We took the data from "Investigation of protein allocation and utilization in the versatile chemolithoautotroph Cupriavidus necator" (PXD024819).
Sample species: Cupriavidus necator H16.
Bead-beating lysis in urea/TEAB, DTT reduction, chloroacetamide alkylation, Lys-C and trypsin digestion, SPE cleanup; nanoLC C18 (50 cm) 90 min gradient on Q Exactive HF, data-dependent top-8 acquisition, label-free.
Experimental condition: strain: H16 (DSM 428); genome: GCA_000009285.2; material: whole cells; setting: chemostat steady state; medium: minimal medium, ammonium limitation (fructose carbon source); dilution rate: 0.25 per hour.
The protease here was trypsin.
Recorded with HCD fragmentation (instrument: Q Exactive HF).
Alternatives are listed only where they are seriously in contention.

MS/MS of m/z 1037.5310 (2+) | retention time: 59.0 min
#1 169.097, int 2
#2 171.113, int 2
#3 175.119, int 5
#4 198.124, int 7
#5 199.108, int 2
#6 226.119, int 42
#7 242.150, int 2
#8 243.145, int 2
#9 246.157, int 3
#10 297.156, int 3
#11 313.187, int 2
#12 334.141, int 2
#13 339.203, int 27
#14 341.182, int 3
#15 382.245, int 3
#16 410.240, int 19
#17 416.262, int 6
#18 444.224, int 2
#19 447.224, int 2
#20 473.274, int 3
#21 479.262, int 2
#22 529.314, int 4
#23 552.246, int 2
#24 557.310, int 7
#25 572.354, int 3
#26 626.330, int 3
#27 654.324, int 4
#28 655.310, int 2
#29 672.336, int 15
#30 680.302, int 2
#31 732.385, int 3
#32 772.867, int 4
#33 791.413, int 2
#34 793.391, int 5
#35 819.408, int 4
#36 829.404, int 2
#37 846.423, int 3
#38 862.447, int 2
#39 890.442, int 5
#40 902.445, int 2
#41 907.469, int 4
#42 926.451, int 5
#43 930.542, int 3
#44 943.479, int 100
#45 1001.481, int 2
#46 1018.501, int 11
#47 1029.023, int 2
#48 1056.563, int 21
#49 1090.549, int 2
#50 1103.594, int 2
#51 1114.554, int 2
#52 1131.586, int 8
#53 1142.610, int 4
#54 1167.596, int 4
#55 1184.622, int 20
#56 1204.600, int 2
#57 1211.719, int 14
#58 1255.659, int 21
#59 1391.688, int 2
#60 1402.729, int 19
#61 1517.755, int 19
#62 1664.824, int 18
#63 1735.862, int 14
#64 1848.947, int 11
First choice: PQLAFDFAQIPNC[Carbamidomethyl]GVGLAR (0.99)
Modified residues: carbamidomethylation on C13
Elemental formula: C93H144N26O26S
Calculated mass: 2073.0466 Da
Precursor error: +0.4 ppm
Protein match: Phosphoenolpyruvate synthase (ppsA, Q0KA33)
Position in protein: 496-514
Assigned peaks:
ion	m/z
y9	943.479
b2	226.119
b3	339.203
y12	1255.659
y10	1056.563
y11	1184.622
y14	1517.755
b4	410.240
y13	1402.729
y15	1664.824
b6	672.336
y16	1735.862
y17	1848.947
b9	1018.501
b10	1131.586
b5	557.310
a2	198.124
y4	416.262
y1	175.119
b8	890.442
y9-NH3	926.451
y11-NH3	1167.596
a5	529.314
b6-H2O	654.324
b7	819.408
y6	572.354
y2	246.157
a4	382.245
y7	732.385
y8	846.423
p-NH3²⁺	1029.023
a7	791.413
int(QL)	242.150
int(GL)	171.113
b6-NH3	655.310
a8	862.447
int(QLA)	313.187
a10	1103.594
b9-NH3	1001.481
int(AFD)	334.141
int(LAFD)	447.224
y8-NH3	829.404
b10-NH3	1114.554